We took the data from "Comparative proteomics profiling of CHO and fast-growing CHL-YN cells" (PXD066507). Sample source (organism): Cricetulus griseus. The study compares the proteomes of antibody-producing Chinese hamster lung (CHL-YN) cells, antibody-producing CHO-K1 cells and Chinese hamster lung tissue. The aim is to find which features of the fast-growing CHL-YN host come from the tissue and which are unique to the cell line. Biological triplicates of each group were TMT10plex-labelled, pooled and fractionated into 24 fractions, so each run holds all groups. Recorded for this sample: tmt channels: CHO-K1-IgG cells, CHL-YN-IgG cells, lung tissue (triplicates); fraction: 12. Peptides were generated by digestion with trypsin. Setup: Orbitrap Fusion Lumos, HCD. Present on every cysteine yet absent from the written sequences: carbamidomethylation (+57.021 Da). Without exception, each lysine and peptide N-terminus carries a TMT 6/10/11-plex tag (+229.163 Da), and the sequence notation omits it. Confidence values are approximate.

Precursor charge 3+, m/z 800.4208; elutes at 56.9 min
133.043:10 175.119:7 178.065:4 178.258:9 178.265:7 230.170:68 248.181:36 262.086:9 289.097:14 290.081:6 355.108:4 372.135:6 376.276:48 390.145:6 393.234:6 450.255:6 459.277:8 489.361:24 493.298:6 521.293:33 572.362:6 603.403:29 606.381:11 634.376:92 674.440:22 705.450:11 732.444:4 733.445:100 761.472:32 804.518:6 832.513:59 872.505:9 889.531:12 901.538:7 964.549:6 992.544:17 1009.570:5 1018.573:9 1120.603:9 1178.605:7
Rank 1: YGALVVCQTCEQSANLK [near certain, 99%]
Modifications: only the fixed ones
Molecular formula: C97[13C]8H173N25[15N]2O32S2
Share of listed intensity explained: 87%
Cleavages seen: 16 of 16
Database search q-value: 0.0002
Source protein: Elongation factor Ts, mitochondrial (Tsfm, G3HW62)
Position in protein: 233-249
Organism: Cricetulus griseus
Measured neutral mass: 2398.241 Da
Order not shown by the fragments: none
Assigned peaks: 376.276 [y1] | 489.361 [y2] | 603.403 [y3] | 674.440 [y4] | 761.472 [y5] | 889.531 [y6] | 1018.573 [y7] | 1178.605 [y8] | 393.234 [b1] | 450.255 [b2] | 521.293 [b3] | 634.376 [b4] | 733.445 [b5] | 832.513 [b6] | 992.544 [b7] | 1120.603 [b8] | 872.505 [y6-NH3] | 493.298 [a3] | 606.381 [a4] | 705.450 [a5] | 804.518 [a6] | 964.549 [a7] | 262.086 [int. TC] | 289.097 [int. CQ] | 290.081 [int. CE] | 372.135 [int. CQT-H2O] | 390.145 [int. CQT] | 133.043 [imm. C(cam)] | 230.170 [whole tag]